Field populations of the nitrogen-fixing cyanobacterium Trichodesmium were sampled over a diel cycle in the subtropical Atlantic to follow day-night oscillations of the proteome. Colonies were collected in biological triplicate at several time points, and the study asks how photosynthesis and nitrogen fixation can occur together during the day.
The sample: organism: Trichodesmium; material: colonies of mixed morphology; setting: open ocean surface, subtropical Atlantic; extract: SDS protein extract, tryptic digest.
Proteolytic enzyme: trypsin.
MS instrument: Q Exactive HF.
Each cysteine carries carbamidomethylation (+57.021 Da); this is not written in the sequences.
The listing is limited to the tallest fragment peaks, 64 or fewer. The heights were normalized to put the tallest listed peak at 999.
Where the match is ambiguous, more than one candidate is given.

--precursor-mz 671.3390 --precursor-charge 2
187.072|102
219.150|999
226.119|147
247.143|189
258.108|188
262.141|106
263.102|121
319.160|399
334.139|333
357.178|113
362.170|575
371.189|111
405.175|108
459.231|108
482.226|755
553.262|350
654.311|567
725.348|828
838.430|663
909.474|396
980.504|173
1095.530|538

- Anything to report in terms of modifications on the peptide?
  Nope.

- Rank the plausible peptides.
  * VFDAAIATAYGDK (0.99)

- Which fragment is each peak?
  187.072 internal DA; 219.150 a2; 247.143 b2; 258.108 internal DAA; 262.141 y2; 263.102 internal FD; 319.160 y3; 334.139 internal FDA; 362.170 b3; 405.175 internal FDAA; 482.226 y4; 553.262 y5; 654.311 y6; 725.348 y7; 838.430 y8; 909.474 y9; 980.504 y10; 1095.530 y11

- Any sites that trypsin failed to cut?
  None were missed.

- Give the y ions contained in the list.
  y2, y3, y4, y5, y6, y7, y8, y9, y10 and y11.

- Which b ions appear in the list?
  b2 and b3.